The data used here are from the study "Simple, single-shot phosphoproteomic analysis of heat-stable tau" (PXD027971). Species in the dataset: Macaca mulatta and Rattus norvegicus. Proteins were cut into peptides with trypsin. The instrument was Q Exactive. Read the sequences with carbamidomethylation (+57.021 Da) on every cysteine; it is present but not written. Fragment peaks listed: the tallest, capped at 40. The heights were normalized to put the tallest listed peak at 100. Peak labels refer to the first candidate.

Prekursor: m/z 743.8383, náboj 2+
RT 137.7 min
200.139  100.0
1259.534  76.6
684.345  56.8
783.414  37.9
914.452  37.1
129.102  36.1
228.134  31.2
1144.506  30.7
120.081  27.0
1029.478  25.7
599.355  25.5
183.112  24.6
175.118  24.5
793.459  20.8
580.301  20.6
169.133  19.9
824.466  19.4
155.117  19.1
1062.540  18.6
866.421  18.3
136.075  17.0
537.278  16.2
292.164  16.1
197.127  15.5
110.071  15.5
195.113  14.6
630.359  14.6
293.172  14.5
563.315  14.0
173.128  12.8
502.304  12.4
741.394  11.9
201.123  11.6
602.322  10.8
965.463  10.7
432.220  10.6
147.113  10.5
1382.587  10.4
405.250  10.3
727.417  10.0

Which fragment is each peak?
120.081 imm F
175.118 y1
200.139 a2
228.134 b2
537.278 y4
684.345 y5
783.414 y6
914.452 y7
1029.478 y8
1144.506 y9
1259.534 y10

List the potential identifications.
NLDDDMVFNTFR
Est. probability: 99%
Other candidates: none